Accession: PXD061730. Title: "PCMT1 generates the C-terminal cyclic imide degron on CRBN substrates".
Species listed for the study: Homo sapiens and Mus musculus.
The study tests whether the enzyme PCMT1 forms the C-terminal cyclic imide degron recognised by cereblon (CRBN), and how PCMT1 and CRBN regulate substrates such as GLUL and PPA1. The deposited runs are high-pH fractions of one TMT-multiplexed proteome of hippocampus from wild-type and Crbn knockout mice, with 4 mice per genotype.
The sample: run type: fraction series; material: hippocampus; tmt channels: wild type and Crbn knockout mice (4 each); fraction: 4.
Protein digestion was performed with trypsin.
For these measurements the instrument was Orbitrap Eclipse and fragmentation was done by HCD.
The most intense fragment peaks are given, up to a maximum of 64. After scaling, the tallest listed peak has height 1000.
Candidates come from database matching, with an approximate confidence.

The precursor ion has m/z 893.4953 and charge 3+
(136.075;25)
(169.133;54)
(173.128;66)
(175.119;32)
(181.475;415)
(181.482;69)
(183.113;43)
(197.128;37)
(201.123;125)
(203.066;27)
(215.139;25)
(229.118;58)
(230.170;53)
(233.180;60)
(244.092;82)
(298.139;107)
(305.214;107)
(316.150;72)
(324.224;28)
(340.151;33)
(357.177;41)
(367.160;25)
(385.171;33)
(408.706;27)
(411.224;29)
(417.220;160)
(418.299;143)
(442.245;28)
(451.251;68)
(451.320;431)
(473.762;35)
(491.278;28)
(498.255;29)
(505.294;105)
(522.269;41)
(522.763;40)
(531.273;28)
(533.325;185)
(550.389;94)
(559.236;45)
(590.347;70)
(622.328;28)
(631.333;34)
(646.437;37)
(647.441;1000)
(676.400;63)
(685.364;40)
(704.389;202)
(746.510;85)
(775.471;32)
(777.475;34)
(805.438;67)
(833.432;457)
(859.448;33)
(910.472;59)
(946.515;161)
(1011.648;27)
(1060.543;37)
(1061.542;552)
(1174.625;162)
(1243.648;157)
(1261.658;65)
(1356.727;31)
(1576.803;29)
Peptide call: (tmtpro)-LDGNELDLSLSDLNEVPVK(tmtpro) 0.99
PTMs: a TMTpro tag on the N-terminus and a TMTpro tag on K19
Precursor error: -1.1 ppm
Matched intensity: 72%
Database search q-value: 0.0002
Precursor neutral mass: 2677.464 Da
Stretches of unproven order: L10-D12, L13-E15
Interpreted peaks: {"169.133": "internal-VP-CO", "173.128": "internal-LS-CO", "183.113": "internal-LS-H2O", "197.128": "internal-VP", "201.123": "internal-LS", "203.066": "internal-SD", "229.118": "internal-LD", "244.092": "internal-NE", "298.139": "internal-DLS-H2O", "305.214": "cleaved tag", "316.150": "internal-DLS", "324.224": "y3++", "357.177": "internal-NEL", "418.299": "b1", "451.320": "y1", "533.325": "b2", "550.389": "y2", "590.347": "b3", "647.441": "y3", "704.389": "b4", "746.510": "y4", "805.438": "a5", "833.432": "b5", "946.515": "b6", "1061.542": "b7", "1174.625": "b8", "1243.648": "b9-H2O", "1261.658": "b9", "1356.727": "b10-H2O", "1576.803": "b12"}